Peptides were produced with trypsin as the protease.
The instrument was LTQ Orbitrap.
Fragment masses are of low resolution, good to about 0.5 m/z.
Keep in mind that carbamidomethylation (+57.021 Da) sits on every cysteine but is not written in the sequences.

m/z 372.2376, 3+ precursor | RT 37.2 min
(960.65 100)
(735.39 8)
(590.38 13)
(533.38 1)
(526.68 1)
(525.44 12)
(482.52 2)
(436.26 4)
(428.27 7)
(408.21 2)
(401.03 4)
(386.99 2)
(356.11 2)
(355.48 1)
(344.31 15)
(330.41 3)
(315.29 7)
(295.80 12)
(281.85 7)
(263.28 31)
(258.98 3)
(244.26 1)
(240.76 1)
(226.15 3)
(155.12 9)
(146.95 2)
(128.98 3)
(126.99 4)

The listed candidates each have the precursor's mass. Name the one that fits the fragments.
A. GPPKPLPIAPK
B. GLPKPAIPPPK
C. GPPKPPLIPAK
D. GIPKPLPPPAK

(A)

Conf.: 0.99
Labelled peaks:
960.65,y9
263.28,y5++
344.31,b7++
590.38,b6
525.44,y5
295.80,b6++
155.12,b2
735.39,y7
428.27,y4
315.29,y3
401.03,b8++
436.26,b9++
128.98,y1-H2O
226.15,y2-H2O
146.95,y1
244.26,y2